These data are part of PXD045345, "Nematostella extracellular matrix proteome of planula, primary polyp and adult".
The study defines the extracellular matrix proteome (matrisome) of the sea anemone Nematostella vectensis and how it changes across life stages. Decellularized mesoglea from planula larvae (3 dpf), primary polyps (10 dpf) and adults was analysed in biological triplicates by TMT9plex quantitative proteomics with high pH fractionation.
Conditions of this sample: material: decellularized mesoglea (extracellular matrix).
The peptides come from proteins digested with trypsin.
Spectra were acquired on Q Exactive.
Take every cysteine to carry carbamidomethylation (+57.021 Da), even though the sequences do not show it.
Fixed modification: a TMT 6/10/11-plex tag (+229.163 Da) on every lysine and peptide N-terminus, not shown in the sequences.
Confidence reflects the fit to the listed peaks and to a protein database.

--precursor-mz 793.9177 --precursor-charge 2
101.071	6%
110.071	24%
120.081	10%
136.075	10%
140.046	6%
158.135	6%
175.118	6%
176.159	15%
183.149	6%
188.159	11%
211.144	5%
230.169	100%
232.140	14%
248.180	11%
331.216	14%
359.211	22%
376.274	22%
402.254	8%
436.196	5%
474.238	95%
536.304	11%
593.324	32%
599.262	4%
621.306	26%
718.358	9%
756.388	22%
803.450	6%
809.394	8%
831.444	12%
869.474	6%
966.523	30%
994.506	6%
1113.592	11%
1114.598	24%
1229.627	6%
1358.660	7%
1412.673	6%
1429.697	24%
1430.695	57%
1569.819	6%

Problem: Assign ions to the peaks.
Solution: 376.274 (y1) | 536.304 (y2) | 593.324 (y3) | 756.388 (y4) | 869.474 (y5) | 966.523 (y6) | 1113.592 (y7) | 359.211 (b1) | 474.238 (b2) | 621.306 (b3) | 718.358 (b4) | 831.444 (b5) | 994.506 (b6) | 331.216 (a1) | 803.450 (a5) | 183.149 (int. PL-CO) | 211.144 (int. PL) | 120.081 (immonium F) | 136.075 (immonium Y) | 230.169 (tag ion)

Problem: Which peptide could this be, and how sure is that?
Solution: EDFPLYGCK
Confidence: confident

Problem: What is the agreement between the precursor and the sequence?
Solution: A theoretical m/z of 793.9181 puts the error at -0.5 ppm.

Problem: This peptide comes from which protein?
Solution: mRNA (guanine-N(7))-methyltransferase (NEMVEDRAFT_v1g12461, A7S6Z4), residues 207 to 215.